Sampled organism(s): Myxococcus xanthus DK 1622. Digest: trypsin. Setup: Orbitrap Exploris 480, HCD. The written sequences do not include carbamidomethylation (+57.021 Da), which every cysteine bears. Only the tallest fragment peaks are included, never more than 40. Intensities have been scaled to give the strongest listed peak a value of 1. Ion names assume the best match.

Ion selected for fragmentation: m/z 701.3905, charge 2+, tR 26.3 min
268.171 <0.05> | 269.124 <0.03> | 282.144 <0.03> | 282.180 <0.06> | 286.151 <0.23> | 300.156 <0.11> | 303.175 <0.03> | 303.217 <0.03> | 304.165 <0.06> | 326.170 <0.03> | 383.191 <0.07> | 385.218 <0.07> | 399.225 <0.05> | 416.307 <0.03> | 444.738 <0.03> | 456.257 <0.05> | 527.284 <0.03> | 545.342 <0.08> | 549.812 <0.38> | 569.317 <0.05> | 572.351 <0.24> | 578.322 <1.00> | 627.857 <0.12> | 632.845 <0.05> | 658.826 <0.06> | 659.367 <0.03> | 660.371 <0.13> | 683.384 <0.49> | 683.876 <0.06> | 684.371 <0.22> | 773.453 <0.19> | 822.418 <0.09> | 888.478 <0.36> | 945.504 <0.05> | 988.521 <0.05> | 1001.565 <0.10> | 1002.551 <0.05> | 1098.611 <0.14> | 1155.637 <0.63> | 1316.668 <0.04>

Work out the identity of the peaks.
286.151 = b3-H2O | 303.217 = y2 | 304.165 = b3 | 326.170 = internal PID | 383.191 = internal GPID | 444.738 = y7++ | 545.342 = y4 | 549.812 = y9++ | 569.317 = y10-H2O++ | 578.322 = y10++ | 627.857 = y11++ | 660.371 = y5 | 773.453 = y6 | 888.478 = y7 | 1001.565 = y8 | 1098.611 = y9 | 1155.637 = y10

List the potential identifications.
- FVGPIDLDEIKR (near certain)

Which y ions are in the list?
y2, y4, y5, y6, y7, y8, y9, y10 and y11.

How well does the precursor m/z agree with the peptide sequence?
Theoretical m/z = 701.3905, thus error = +0.1 ppm.